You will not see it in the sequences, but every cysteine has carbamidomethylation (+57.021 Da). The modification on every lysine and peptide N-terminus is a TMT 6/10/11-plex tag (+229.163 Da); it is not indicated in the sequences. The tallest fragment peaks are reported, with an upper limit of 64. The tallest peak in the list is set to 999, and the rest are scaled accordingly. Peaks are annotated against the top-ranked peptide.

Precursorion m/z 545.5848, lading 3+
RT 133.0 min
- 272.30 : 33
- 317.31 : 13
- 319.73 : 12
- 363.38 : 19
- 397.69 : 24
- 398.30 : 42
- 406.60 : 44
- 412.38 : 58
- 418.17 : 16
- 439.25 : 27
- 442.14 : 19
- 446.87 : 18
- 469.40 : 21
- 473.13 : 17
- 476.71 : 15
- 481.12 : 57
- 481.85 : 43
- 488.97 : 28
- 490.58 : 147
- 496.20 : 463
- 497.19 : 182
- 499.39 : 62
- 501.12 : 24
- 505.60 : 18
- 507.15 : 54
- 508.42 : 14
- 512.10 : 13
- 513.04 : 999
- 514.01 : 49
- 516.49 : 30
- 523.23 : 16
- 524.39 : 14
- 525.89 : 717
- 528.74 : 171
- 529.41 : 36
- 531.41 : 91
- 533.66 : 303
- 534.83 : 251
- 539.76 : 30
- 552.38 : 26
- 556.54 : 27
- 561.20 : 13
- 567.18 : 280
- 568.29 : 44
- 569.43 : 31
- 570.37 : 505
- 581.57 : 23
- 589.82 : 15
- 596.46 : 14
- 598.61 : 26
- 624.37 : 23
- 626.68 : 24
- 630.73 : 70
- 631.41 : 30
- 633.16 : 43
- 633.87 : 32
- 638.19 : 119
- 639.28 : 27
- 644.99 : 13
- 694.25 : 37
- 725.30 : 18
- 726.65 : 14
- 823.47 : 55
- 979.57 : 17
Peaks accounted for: y3 (439.25), b7-H2O 2+ or b7-NH3 2+ (490.58), y4 (496.20), y4 iso1 (497.19), b7 2+ (499.39), parent-H3PO4 3+ (513.04), b8-H2O 2+ (525.89), y5 (567.18), y5 iso1 (568.29), b9 2+ (570.37), y6 (638.19), y6 iso1 (639.28), b4 (694.25), b5 (823.47)
First choice: AS(+79.97)LLESSAAGS(+79.97)PR
Confidence: 90%
Alternative assignments: ASLLES(+79.97)SAAGS(+79.97)PR (confidence 5%)
The fragments leave the site open.
Mass error: +0.5 ppm
Share of listed intensity explained: 64%
Bonds covered: 6 of 12
From protein: A-kinase anchor protein 5 (Akap5, D3YVF0)
Protein positions: 241-253
Species: Mus musculus

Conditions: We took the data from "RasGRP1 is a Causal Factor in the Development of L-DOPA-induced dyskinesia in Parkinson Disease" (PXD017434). This sample is of Mus musculus origin. Proteins were digested with trypsin. Instrument used: Orbitrap Fusion. Fragmentation used: CID. Fragment tolerance: 0.5 m/z.